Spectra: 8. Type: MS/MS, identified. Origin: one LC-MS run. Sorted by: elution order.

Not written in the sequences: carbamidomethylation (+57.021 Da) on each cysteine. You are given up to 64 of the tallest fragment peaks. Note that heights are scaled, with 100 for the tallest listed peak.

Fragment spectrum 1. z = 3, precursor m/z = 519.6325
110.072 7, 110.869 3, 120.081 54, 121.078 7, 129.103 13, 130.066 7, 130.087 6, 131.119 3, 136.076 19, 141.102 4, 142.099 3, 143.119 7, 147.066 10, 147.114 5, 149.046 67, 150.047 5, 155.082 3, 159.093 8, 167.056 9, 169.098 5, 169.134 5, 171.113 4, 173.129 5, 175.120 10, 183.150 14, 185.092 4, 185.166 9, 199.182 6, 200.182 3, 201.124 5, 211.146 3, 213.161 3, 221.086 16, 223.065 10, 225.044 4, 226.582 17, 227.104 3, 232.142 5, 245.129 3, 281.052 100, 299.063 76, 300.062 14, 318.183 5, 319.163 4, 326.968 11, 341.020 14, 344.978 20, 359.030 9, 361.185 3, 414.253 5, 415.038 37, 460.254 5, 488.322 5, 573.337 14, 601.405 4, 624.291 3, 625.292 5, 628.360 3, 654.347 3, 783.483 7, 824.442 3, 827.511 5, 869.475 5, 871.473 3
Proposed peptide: LGIQSFQPILVEGR - 99%
Theoretical neutral mass: 1555.8722 Da
Share of listed intensity explained: 15%
Annotation:
110.072 7 none, 110.869 3 none, 120.081 54 immonium F, 121.078 7 none, 129.103 13 none, 130.066 7 none, 130.087 6 none, 131.119 3 none, 136.076 19 none, 141.102 4 none, 142.099 3 none, 143.119 7 a2, 147.066 10 none, 147.114 5 none, 149.046 67 none, 150.047 5 none, 155.082 3 none, 159.093 8 none, 167.056 9 none, 169.098 5 none, 169.134 5 none, 171.113 4 b2, 173.129 5 none, 175.120 10 y1, 183.150 14 none, 185.092 4 none, 185.166 9 none, 199.182 6 none, 200.182 3 none, 201.124 5 none, 211.146 3 none, 213.161 3 none, 221.086 16 none, 223.065 10 none, 225.044 4 none, 226.582 17 none, 227.104 3 none, 232.142 5 y2, 245.129 3 none, 281.052 100 none, 299.063 76 none, 300.062 14 none, 318.183 5 none, 319.163 4 none, 326.968 11 none, 341.020 14 none, 344.978 20 none, 359.030 9 none, 361.185 3 y3, 414.253 5 none, 415.038 37 none, 460.254 5 y4, 488.322 5 none, 573.337 14 y5, 601.405 4 none, 624.291 3 none, 625.292 5 none, 628.360 3 none, 654.347 3 none, 783.483 7 y7, 824.442 3 none, 827.511 5 none, 869.475 5 none, 871.473 3 b8

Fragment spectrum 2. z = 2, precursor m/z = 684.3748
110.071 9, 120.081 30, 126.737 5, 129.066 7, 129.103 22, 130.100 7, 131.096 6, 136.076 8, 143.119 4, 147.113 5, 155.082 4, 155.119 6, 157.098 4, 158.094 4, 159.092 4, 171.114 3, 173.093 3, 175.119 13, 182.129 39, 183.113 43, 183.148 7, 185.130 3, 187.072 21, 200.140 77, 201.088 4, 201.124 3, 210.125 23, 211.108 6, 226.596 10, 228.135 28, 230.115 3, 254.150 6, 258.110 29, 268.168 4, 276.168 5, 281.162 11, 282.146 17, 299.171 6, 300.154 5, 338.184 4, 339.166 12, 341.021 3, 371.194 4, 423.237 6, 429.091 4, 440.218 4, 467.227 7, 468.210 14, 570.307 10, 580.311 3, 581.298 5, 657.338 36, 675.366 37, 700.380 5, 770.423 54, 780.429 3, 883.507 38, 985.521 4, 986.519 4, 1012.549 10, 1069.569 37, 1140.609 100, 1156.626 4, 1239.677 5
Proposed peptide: QVAGEILSFFTR - 99%
Theoretical neutral mass: 1366.7245 Da
Share of listed intensity explained: 80%
Annotation:
110.071 9 none, 120.081 30 immonium F, 126.737 5 none, 129.066 7 internal AG, 129.103 22 none, 130.100 7 none, 131.096 6 none, 136.076 8 none, 143.119 4 internal VA-CO, 147.113 5 none, 155.082 4 none, 155.119 6 none, 157.098 4 none, 158.094 4 y1-NH3, 159.092 4 none, 171.114 3 internal VA, 173.093 3 none, 175.119 13 y1, 182.129 39 none, 183.113 43 internal LS-H2O, 183.148 7 none, 185.130 3 none, 187.072 21 internal GE, 200.140 77 a2, 201.088 4 none, 201.124 3 internal LS, 210.125 23 b2-H2O, 211.108 6 b2-NH3, 226.596 10 none, 228.135 28 b2, 230.115 3 none, 254.150 6 none, 258.110 29 internal AGE, 268.168 4 none, 276.168 5 y2, 281.162 11 b3-H2O, 282.146 17 b3-NH3, 299.171 6 b3, 300.154 5 internal GEI, 338.184 4 b4-H2O, 339.166 12 b4-NH3, 341.021 3 none, 371.194 4 internal AGEI, 423.237 6 y3, 429.091 4 none, 440.218 4 none, 467.227 7 b5-H2O, 468.210 14 b5-NH3, 570.307 10 y4, 580.311 3 b6-H2O, 581.298 5 b6-NH3, 657.338 36 y5, 675.366 37 precursor-H2O++, 700.380 5 none, 770.423 54 y6, 780.429 3 b8-H2O, 883.507 38 y7, 985.521 4 none, 986.519 4 none, 1012.549 10 y8, 1069.569 37 y9, 1140.609 100 y10, 1156.626 4 none, 1239.677 5 y11

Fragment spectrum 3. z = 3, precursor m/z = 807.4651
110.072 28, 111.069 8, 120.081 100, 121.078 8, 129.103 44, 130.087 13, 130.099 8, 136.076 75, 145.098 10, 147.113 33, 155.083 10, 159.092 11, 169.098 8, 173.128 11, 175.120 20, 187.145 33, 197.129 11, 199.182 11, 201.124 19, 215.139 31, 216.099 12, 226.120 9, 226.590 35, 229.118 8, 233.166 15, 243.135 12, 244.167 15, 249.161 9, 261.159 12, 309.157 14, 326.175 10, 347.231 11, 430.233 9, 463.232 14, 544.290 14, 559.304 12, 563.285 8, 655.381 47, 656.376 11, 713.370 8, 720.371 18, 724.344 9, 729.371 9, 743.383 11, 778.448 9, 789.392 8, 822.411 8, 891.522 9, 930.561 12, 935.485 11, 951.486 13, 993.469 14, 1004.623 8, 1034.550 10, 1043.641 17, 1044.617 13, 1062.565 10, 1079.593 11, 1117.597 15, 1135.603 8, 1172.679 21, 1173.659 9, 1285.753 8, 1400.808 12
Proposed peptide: KGVQEIPPNATIELDIELLSIK - 90%
Theoretical neutral mass: 2419.3574 Da
Share of listed intensity explained: 26%
Annotation:
110.072 28 none, 111.069 8 none, 120.081 100 none, 121.078 8 none, 129.103 44 y1-H2O, 130.087 13 y1-NH3, 130.099 8 none, 136.076 75 none, 145.098 10 none, 147.113 33 y1, 155.083 10 none, 159.092 11 none, 169.098 8 b2-NH3, 173.128 11 none, 175.120 20 none, 187.145 33 none, 197.129 11 none, 199.182 11 none, 201.124 19 none, 215.139 31 none, 216.099 12 none, 226.120 9 none, 226.590 35 none, 229.118 8 none, 233.166 15 none, 243.135 12 none, 244.167 15 none, 249.161 9 none, 261.159 12 none, 309.157 14 internal PPN, 326.175 10 none, 347.231 11 y3, 430.233 9 none, 463.232 14 none, 544.290 14 none, 559.304 12 b11-H2O++, 563.285 8 none, 655.381 47 b6, 656.376 11 none, 713.370 8 none, 720.371 18 none, 724.344 9 none, 729.371 9 none, 743.383 11 none, 778.448 9 none, 789.392 8 none, 822.411 8 none, 891.522 9 none, 930.561 12 y8, 935.485 11 none, 951.486 13 none, 993.469 14 none, 1004.623 8 none, 1034.550 10 b10, 1043.641 17 y9, 1044.617 13 none, 1062.565 10 none, 1079.593 11 none, 1117.597 15 b11-H2O, 1135.603 8 b11, 1172.679 21 y10, 1173.659 9 none, 1285.753 8 y11, 1400.808 12 none

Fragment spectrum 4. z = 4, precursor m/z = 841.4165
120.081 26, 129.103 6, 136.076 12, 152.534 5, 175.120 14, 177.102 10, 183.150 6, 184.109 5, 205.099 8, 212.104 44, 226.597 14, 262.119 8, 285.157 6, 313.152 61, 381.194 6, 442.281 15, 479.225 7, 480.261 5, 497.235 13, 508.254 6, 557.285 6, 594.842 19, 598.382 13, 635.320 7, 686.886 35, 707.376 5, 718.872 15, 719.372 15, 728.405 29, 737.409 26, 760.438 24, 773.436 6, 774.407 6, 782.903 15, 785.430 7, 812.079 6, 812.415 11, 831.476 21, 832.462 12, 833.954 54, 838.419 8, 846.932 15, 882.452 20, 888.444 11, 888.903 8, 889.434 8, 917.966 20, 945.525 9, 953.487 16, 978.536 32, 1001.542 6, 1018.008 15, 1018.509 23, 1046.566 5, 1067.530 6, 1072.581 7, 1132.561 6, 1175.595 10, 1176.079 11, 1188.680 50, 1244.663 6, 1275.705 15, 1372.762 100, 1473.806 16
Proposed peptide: GFGFVTMSSVSEVEAAAQQFNGYELDGRPLR - 90%
Theoretical neutral mass: 3361.6037 Da
Share of listed intensity explained: 26%
Annotation:
120.081 26 immonium F, 129.103 6 none, 136.076 12 immonium Y, 152.534 5 none, 175.120 14 y1, 177.102 10 a2, 183.150 6 none, 184.109 5 none, 205.099 8 b2, 212.104 44 none, 226.597 14 none, 262.119 8 b3, 285.157 6 none, 313.152 61 none, 381.194 6 none, 442.281 15 none, 479.225 7 none, 480.261 5 a5, 497.235 13 none, 508.254 6 b5, 557.285 6 none, 594.842 19 none, 598.382 13 y5, 635.320 7 none, 686.886 35 none, 707.376 5 none, 718.872 15 y12++, 719.372 15 y12++ iso1, 728.405 29 none, 737.409 26 none, 760.438 24 none, 773.436 6 none, 774.407 6 none, 782.903 15 y13++, 785.430 7 none, 812.079 6 none, 812.415 11 none, 831.476 21 none, 832.462 12 none, 833.954 54 none, 838.419 8 y14-NH3++, 846.932 15 y14++, 882.452 20 y15++, 888.444 11 none, 888.903 8 none, 889.434 8 none, 917.966 20 y16++, 945.525 9 none, 953.487 16 y17++, 978.536 32 none, 1001.542 6 none, 1018.008 15 y18++, 1018.509 23 y18++ iso1, 1046.566 5 none, 1067.530 6 y19++, 1072.581 7 none, 1132.561 6 none, 1175.595 10 none, 1176.079 11 none, 1188.680 50 none, 1244.663 6 none, 1275.705 15 none, 1372.762 100 none, 1473.806 16 none

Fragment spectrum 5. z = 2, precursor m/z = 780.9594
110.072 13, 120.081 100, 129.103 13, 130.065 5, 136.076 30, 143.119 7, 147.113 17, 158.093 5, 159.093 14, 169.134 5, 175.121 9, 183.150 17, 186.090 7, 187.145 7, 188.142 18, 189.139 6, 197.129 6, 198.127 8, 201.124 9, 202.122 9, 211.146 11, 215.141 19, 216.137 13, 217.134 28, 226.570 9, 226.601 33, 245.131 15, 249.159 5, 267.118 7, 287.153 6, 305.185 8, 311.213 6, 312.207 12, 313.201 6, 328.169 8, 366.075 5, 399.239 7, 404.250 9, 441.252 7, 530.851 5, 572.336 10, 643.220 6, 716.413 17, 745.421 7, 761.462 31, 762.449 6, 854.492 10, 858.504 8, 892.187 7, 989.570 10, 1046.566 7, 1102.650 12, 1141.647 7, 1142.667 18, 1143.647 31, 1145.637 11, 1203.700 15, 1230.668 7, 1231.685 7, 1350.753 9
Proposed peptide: LPFTIDIPFISGIK - 99%
Theoretical neutral mass: 1559.8963 Da
Share of listed intensity explained: 34%
Annotation:
110.072 13 none, 120.081 100 immonium F, 129.103 13 y1-H2O, 130.065 5 none, 136.076 30 none, 143.119 7 none, 147.113 17 y1, 158.093 5 none, 159.093 14 none, 169.134 5 none, 175.121 9 none, 183.150 17 a2, 186.090 7 none, 187.145 7 none, 188.142 18 none, 189.139 6 none, 197.129 6 none, 198.127 8 none, 201.124 9 none, 202.122 9 none, 211.146 11 b2, 215.141 19 none, 216.137 13 none, 217.134 28 none, 226.570 9 none, 226.601 33 none, 245.131 15 none, 249.159 5 none, 267.118 7 none, 287.153 6 none, 305.185 8 none, 311.213 6 none, 312.207 12 none, 313.201 6 none, 328.169 8 none, 366.075 5 none, 399.239 7 none, 404.250 9 y4, 441.252 7 b4-H2O, 530.851 5 none, 572.336 10 b5, 643.220 6 none, 716.413 17 none, 745.421 7 none, 761.462 31 y7, 762.449 6 none, 854.492 10 none, 858.504 8 none, 892.187 7 none, 989.570 10 y9, 1046.566 7 none, 1102.650 12 y10, 1141.647 7 none, 1142.667 18 none, 1143.647 31 none, 1145.637 11 none, 1203.700 15 y11, 1230.668 7 none, 1231.685 7 none, 1350.753 9 y12

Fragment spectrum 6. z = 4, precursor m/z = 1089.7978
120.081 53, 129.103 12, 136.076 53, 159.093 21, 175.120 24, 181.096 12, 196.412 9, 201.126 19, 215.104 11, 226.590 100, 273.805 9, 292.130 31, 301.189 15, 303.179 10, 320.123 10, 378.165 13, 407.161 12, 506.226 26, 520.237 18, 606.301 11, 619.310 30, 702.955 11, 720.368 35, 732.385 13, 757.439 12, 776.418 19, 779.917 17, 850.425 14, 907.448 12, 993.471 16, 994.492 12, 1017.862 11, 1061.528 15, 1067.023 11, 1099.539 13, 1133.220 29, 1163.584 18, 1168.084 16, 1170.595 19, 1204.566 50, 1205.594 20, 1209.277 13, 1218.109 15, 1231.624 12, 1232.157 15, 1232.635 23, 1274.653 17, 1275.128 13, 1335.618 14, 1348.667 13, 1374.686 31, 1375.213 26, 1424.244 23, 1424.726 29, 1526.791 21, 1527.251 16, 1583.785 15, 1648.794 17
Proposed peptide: VDYQLIDITEDGFVSLLTDSGGTKDDLKLPTDDGLTAQMR - 90%
Theoretical neutral mass: 4355.1366 Da
Share of listed intensity explained: 41%
Annotation:
120.081 53 immonium F, 129.103 12 none, 136.076 53 immonium Y, 159.093 21 none, 175.120 24 y1, 181.096 12 none, 196.412 9 none, 201.126 19 none, 215.104 11 b2, 226.590 100 none, 273.805 9 none, 292.130 31 none, 301.189 15 none, 303.179 10 none, 320.123 10 internal DGF, 378.165 13 b3, 407.161 12 none, 506.226 26 b4, 520.237 18 internal DYQL, 606.301 11 y5, 619.310 30 b5, 702.955 11 none, 720.368 35 none, 732.385 13 b6, 757.439 12 none, 776.418 19 y7, 779.917 17 y14++, 850.425 14 none, 907.448 12 none, 993.471 16 none, 994.492 12 none, 1017.862 11 y29+++, 1061.528 15 none, 1067.023 11 none, 1099.539 13 none, 1133.220 29 none, 1163.584 18 none, 1168.084 16 none, 1170.595 19 y33+++, 1204.566 50 y11, 1205.594 20 none, 1209.277 13 none, 1218.109 15 y23++, 1231.624 12 none, 1232.157 15 none, 1232.635 23 none, 1274.653 17 y24++, 1275.128 13 none, 1335.618 14 none, 1348.667 13 none, 1374.686 31 y26++, 1375.213 26 none, 1424.244 23 y27++, 1424.726 29 none, 1526.791 21 none, 1527.251 16 none, 1583.785 15 y30++, 1648.794 17 none

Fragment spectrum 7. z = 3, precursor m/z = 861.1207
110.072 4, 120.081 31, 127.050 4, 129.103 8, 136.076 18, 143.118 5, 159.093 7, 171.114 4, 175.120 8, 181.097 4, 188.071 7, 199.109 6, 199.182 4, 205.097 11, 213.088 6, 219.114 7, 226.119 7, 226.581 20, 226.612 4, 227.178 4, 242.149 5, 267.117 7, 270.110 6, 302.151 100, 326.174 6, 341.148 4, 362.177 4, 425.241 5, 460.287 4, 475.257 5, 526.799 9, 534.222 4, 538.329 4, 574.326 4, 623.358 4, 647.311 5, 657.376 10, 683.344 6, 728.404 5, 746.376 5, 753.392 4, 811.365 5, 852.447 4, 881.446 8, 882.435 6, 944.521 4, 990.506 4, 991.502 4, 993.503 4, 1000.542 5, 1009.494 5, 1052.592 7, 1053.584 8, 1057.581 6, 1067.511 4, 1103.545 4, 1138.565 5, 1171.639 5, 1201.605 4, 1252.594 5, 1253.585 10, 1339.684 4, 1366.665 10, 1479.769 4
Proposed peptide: YMTGLPDIVIILDQQEEYTALR - 90%
Theoretical neutral mass: 2580.3145 Da
Share of listed intensity explained: 15%
Annotation:
110.072 4 none, 120.081 31 none, 127.050 4 none, 129.103 8 none, 136.076 18 immonium Y, 143.118 5 none, 159.093 7 none, 171.114 4 none, 175.120 8 y1, 181.097 4 none, 188.071 7 none, 199.109 6 none, 199.182 4 none, 205.097 11 none, 213.088 6 none, 219.114 7 none, 226.119 7 none, 226.581 20 none, 226.612 4 none, 227.178 4 none, 242.149 5 none, 267.117 7 a2, 270.110 6 none, 302.151 100 none, 326.174 6 none, 341.148 4 none, 362.177 4 none, 425.241 5 none, 460.287 4 y4, 475.257 5 none, 526.799 9 none, 534.222 4 none, 538.329 4 none, 574.326 4 none, 623.358 4 y5, 647.311 5 none, 657.376 10 none, 683.344 6 y11++, 728.404 5 none, 746.376 5 none, 753.392 4 none, 811.365 5 none, 852.447 4 none, 881.446 8 y7, 882.435 6 none, 944.521 4 none, 990.506 4 b9, 991.502 4 y8-H2O, 993.503 4 none, 1000.542 5 none, 1009.494 5 y8, 1052.592 7 none, 1053.584 8 none, 1057.581 6 none, 1067.511 4 none, 1103.545 4 none, 1138.565 5 none, 1171.639 5 none, 1201.605 4 none, 1252.594 5 y10, 1253.585 10 none, 1339.684 4 none, 1366.665 10 none, 1479.769 4 none

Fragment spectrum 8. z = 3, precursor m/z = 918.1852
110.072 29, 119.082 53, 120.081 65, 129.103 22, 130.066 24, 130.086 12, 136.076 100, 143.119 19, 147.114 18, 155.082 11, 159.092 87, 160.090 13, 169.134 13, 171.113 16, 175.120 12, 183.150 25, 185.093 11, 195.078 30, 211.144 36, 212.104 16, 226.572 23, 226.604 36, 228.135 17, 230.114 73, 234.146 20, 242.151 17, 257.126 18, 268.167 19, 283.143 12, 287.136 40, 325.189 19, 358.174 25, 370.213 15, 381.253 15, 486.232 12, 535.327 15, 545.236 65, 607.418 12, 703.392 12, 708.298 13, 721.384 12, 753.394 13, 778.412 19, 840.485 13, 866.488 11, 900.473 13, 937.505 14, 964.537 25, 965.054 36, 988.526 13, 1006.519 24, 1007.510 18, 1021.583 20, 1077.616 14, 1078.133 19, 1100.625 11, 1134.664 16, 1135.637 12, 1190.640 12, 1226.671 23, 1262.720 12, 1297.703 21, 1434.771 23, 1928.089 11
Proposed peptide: TQGAQLILPVALLHAAAFAIGYWISK - 90%
Theoretical neutral mass: 2751.5476 Da
Share of listed intensity explained: 57%
Annotation:
110.072 29 immonium H, 119.082 53 none, 120.081 65 immonium F, 129.103 22 y1-H2O, 130.066 24 none, 130.086 12 y1-NH3, 136.076 100 immonium Y, 143.119 19 internal VA-CO, 147.114 18 y1, 155.082 11 none, 159.092 87 immonium W, 160.090 13 none, 169.134 13 none, 171.113 16 internal VA, 175.120 12 none, 183.150 25 internal LP-CO, 185.093 11 none, 195.078 30 none, 211.144 36 internal LP, 212.104 16 b2-H2O, 226.572 23 none, 226.604 36 none, 228.135 17 none, 230.114 73 b2, 234.146 20 y2, 242.151 17 internal QL, 257.126 18 internal QGA, 268.167 19 internal PVA, 283.143 12 none, 287.136 40 b3, 325.189 19 none, 358.174 25 b4, 370.213 15 internal GAQL, 381.253 15 internal LPVA, 486.232 12 b5, 535.327 15 none, 545.236 65 none, 607.418 12 none, 703.392 12 none, 708.298 13 none, 721.384 12 none, 753.394 13 y6, 778.412 19 none, 840.485 13 none, 866.488 11 y7, 900.473 13 none, 937.505 14 y8, 964.537 25 y18++, 965.054 36 none, 988.526 13 none, 1006.519 24 none, 1007.510 18 none, 1021.583 20 none, 1077.616 14 y20++, 1078.133 19 none, 1100.625 11 none, 1134.664 16 none, 1135.637 12 none, 1190.640 12 none, 1226.671 23 y11, 1262.720 12 none, 1297.703 21 y12, 1434.771 23 y13, 1928.089 11 y18

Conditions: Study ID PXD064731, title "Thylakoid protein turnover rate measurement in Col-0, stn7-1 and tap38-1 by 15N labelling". The sample was sourced from Arabidopsis thaliana. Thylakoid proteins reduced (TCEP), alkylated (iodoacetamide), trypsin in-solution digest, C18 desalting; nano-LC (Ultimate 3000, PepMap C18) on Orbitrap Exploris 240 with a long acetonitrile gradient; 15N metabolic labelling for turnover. The peptides result from digestion with trypsin. MS2 spectra: HCD, acquired on Orbitrap Exploris 240.